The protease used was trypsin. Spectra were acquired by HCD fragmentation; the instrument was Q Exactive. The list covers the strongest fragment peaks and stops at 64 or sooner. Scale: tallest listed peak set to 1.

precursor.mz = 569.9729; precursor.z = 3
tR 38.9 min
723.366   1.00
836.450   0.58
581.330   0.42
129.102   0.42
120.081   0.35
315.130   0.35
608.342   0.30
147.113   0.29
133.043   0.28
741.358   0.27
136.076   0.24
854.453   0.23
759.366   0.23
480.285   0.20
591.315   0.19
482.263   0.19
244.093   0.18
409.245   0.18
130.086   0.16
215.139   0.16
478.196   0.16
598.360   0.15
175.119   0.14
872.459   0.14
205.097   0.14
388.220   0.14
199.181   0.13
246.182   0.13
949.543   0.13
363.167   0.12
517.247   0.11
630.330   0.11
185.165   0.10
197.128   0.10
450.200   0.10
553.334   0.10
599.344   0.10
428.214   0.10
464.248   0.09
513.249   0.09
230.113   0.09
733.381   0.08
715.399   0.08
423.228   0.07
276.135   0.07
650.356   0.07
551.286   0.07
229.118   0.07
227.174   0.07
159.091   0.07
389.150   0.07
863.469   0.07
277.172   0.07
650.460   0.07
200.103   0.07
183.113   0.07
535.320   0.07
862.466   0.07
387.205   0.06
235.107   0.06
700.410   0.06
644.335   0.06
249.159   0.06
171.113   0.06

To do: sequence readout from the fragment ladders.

Taking the precursor at m/z 569.9729 with its charge of 3+, we get a neutral mass of 1706.897 Da.

y ions, from the C-terminus, starting at water plus a proton (19.018):
y1 147.113: +128.095 = K
y2 246.182: +99.069 = V
y3 409.245: +163.063 = Y
y4 480.285: +71.040 = A
y5 608.342: +128.057 = Q
y6 723.366: +115.024 = D
y7 836.450: +113.084 = L/I
y8 949.543: +113.093 = L/I
What is left from the last y ion to MH+: 758.36 = residues left unassigned

The b ladder begins at 1.007 (a proton) and is read from the N-terminus:
b? 599.344: +598.337 = residues left unassigned
b? 759.366: +160.022 = C(+57.02)
b? 872.459: +113.093 = L/I

So far the sequence reads [598.337 Da]C(cam)LLDQAYVK, with masses in place of the unread parts. Each L may be isoleucine.

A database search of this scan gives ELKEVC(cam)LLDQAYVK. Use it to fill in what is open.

The gap of 598.337 is ELKEV, calculated 598.333.
Its calculated mass is 1706.891 Da, and the precursor gives 1706.897.

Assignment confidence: secure
Identified fragments: 129.102: y1-H2O, 130.086: y1-NH3, 133.043: imm. C(cam), 136.076: imm. Y, 147.113: y1, 199.181: LL-CO internal, 200.103: QA internal, 215.139: a2, 227.174: LL internal, 229.118: EV internal, 235.107: AY internal, 244.093: DQ internal, 246.182: y2, 315.130: DQA internal, 363.167: QAY internal, 387.205: C(cam)LL internal, 389.150: EVC(cam) internal, 409.245: y3, 428.214: b7-NH3 2+, 478.196: DQAY internal, 480.285: y4, 482.263: b4-H2O, 517.247: KEVC(cam) internal, 581.330: b5-H2O, 591.315: y5-NH3, 599.344: b5, 608.342: y5, 723.366: y6, 733.381: y12 2+, 741.358: b6-H2O, 759.366: b6, 836.450: y7, 854.453: b7-H2O, 872.459: b7, 949.543: y8